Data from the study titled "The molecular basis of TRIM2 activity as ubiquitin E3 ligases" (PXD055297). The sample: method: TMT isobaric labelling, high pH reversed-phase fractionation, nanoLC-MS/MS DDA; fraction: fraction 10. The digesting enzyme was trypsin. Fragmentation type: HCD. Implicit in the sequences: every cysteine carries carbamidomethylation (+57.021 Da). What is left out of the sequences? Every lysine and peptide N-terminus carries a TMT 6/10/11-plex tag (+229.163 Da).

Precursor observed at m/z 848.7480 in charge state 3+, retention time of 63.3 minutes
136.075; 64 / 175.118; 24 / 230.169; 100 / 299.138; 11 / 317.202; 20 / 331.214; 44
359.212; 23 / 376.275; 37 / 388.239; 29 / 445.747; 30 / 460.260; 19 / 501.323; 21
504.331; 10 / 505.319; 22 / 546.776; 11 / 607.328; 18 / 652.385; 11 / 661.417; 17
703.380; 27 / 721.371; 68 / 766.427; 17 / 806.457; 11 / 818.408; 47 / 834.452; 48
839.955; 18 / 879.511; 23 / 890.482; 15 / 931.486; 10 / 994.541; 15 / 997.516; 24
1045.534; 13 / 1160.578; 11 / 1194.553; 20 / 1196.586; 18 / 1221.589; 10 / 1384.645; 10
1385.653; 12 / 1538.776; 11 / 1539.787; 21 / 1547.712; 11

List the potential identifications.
{"ETFNLYYYESDNDKER": "very high"}

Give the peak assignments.
imm Y 136.08, y(1) 175.12, tag ion 230.17, y(3) 2+ 331.21, b(1) 359.21, y(5) 2+ 445.75, b(2) 460.26, y(7) 2+ 546.78, b(3) 607.33, y(3) 661.42, b(4) 721.37, a(5) 806.46, b(5) 834.45, y(5) 890.48, b(6) 997.52, b(7) 1160.58, y(8) 1221.59, y(9) 1384.65, y(9) iso1 1385.65, y(10) 1547.71
Likely interfering peptide: SALSDDINFEK, charge 2, m/z 848.96; its peaks: y(1) 376.28, b(2) 388.24, b(3) 501.32, y(2) 505.32, y(3) 652.39, b(5) 703.38, y(4) 766.43, b(6) 818.41, y(5) 879.51, b(7) 931.49, y(6) 994.54, b(8) 1045.53